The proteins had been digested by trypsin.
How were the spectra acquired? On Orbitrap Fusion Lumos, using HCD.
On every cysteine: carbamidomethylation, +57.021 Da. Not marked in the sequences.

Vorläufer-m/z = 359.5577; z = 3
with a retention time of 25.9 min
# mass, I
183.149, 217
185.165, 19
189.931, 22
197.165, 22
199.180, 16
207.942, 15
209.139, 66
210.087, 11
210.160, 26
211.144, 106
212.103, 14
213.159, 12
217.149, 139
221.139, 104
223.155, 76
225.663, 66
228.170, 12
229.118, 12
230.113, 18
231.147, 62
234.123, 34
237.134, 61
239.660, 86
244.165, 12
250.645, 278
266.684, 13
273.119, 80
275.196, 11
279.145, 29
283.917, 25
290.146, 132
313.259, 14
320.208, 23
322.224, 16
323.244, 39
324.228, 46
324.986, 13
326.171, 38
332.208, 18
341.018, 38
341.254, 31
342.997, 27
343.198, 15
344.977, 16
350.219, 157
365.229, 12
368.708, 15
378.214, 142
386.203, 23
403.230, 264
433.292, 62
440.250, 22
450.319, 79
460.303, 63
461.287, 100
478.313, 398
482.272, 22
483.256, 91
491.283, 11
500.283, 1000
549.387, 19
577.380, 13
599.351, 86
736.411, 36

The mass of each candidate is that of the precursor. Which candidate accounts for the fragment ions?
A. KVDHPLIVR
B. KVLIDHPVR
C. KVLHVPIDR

Option: C; peptide: KVLHVPIDR.

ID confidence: very high, 99%
Ion assignments: 185.165 is int(VL-CO); 209.139 is int(HV-CO); 210.160 is b2-H2O; 211.144 is b2-NH3; 213.159 is int(VL); 228.170 is b2; 229.118 is int(ID); 231.147 is b4-NH3++; 237.134 is int(HV); 239.660 is b4++; 250.645 is y4++; 273.119 is y2-NH3; 290.146 is y2; 313.259 is a3; 323.244 is b3-H2O; 324.228 is b3-NH3; 326.171 is int(PID); 341.254 is b3; 350.219 is int(VLH); 368.708 is y6++; 386.203 is y3-NH3; 403.230 is y3; 450.319 is a4; 460.303 is b4-H2O; 461.287 is b4-NH3; 478.313 is b4; 482.272 is y4-H2O; 483.256 is y4-NH3; 500.283 is y4; 549.387 is a5; 577.380 is b5; 599.351 is y5; 736.411 is y6